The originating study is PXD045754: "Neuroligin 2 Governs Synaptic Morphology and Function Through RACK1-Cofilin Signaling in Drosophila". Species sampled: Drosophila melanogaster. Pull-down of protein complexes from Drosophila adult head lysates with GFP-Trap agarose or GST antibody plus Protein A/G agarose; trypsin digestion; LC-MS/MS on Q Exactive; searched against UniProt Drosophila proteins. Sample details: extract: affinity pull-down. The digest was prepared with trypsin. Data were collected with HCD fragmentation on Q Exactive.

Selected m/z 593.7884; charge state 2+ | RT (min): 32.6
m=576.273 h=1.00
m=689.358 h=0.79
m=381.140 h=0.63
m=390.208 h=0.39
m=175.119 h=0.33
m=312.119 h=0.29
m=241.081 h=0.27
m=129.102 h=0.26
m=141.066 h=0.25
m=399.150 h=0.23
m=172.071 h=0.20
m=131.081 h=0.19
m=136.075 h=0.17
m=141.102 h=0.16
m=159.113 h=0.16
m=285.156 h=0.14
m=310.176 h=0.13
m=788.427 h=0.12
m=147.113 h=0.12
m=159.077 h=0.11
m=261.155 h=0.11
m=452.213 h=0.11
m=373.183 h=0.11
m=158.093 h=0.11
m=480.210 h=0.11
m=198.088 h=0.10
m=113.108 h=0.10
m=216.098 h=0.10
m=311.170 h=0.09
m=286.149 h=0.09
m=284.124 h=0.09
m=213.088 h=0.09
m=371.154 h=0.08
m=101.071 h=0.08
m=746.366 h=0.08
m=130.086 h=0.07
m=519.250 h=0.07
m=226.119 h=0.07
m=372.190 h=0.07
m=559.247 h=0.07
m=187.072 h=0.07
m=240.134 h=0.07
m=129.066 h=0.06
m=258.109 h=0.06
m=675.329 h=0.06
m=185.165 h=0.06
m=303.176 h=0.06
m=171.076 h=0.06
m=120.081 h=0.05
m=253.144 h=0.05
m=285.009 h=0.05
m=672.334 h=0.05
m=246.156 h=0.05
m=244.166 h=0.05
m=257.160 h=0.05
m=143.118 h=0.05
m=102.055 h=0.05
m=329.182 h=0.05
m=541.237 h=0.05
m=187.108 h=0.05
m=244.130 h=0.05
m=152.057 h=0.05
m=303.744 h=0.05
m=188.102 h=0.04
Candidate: (pyro)-QEASVIGESGAR
ID confidence: 0.99
PTMs: cyclisation to pyroglutamate on the N-terminus
Chemical formula: C48H79N15O20
Intensity explained: 69%
Backbone bonds with an ion: 10 of 11
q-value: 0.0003
Neutral mass: 1185.562 Da
Order not fixed by the main ion series: Q1-E2
Matched peaks: y1 (175.12); y2 (246.16); y3 (303.18); y4 (390.21); y5 (519.25); y6 (576.27); y7 (689.36); y8 (788.43); b2 (241.08); b3 (312.12); b4 (399.15); y1-NH3 (158.09); y3-NH3 (286.15); y4-NH3 (373.18); y6-NH3 (559.25); y7-NH3 (672.33); b4-H2O (381.14); b5-H2O (480.21); a2 (213.09); a3 (284.12); a4 (371.15); int GA (129.07); int AS-CO (131.08); int AS-H2O (141.07); int AS (159.08); int SV-CO (159.11); int GE (187.07); int SV (187.11); int SGA-H2O (198.09); int SGA (216.10); imm. Q (101.07); imm. E (102.06)